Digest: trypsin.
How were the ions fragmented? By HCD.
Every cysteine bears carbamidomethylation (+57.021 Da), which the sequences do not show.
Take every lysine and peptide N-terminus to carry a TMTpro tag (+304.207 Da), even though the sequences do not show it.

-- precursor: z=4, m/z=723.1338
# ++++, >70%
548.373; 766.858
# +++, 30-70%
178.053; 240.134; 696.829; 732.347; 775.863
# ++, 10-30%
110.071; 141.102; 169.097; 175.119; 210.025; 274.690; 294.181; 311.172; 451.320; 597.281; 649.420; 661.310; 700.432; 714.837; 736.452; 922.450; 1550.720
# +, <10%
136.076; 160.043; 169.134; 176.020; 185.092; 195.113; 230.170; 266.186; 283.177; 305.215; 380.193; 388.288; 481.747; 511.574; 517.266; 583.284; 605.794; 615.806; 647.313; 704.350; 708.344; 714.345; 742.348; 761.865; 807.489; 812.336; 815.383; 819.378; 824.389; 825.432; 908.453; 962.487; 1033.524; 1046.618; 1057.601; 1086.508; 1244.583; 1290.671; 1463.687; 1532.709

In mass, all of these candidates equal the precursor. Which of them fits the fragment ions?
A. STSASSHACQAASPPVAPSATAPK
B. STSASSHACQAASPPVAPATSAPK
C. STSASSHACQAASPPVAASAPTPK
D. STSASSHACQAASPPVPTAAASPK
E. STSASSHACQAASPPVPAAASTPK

E, namely STSASSHACQAASPPVPAAASTPK. Matched b and y ions by option: 18 for A, 19 for B, 19 for C, 18 for D and 21 for E.

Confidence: 0.99
Assigned peaks: 110.071 = immonium H | 141.102 = int PA-CO | 169.097 = int PA | 185.092 = int SP | 195.113 = int PP | 240.134 = int PAA | 274.690 = y2++ | 294.181 = int PPV | 305.215 = cleaved tag | 311.172 = int PAAA | 451.320 = y1 | 481.747 = b7++ | 517.266 = b8++ | 548.373 = y2 | 597.281 = b9++ | 649.420 = y3 | 661.310 = b10++ | 696.829 = b11++ | 732.347 = b12++ | 736.452 = y4 | 766.858 = b13-H2O++ | 775.863 = b13++ | 807.489 = y5 | 815.383 = b14-H2O++ | 824.389 = b14++ | 825.432 = b6 | 922.450 = b16++ | 962.487 = b7 | 1033.524 = b8 | 1046.618 = y8 | 1463.687 = b12 | 1532.709 = b13-H2O | 1550.720 = b13